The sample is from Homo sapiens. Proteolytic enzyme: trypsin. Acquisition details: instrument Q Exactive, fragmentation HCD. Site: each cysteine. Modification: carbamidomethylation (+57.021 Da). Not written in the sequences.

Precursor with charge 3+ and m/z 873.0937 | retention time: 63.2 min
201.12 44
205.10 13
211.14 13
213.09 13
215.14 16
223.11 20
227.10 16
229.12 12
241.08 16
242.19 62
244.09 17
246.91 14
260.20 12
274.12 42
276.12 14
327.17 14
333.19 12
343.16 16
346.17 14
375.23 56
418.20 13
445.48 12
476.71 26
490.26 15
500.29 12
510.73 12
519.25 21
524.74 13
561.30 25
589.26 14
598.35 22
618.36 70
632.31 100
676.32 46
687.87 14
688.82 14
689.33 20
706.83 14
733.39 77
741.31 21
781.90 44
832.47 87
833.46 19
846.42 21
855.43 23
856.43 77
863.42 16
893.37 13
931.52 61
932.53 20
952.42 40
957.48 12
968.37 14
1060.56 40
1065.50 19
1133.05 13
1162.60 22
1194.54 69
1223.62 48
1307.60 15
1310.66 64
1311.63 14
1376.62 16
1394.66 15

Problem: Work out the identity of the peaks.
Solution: 375.23: y3+ | 490.26: y4+ | 618.36: y5+ | 733.39: y6+ | 931.52: y8+ | 1060.56: y9+ | 1223.62: y10+ | 1310.66: y11+ | 741.31: b5+ | 952.42: b7+ | 476.71: b7++ | 1065.50: b8+ | 1194.54: b9+ | 1307.60: b10+ | 1394.66: b11+ | 524.74: b8-NH3++ | 589.26: b9-NH3++ | 1376.62: b11-H2O+ | 688.82: b11-H2O++

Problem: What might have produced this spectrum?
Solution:
1) FCNRYPNIELSYEVVDKDSIR | confident

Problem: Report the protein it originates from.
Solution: U5 small nuclear ribonucleoprotein 200 kDa helicase (SNRNP200, O75643), residues 2010 to 2030.

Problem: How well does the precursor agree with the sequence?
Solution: Calc. m/z 873.0954, error -1.9 ppm.

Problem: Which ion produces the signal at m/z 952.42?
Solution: The peak at m/z 952.42 belongs to b7+, i.e. the first 7 residues (FCNRYPN), charge 1+.

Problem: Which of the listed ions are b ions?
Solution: b5, b7, b8, b9, b10 and b11.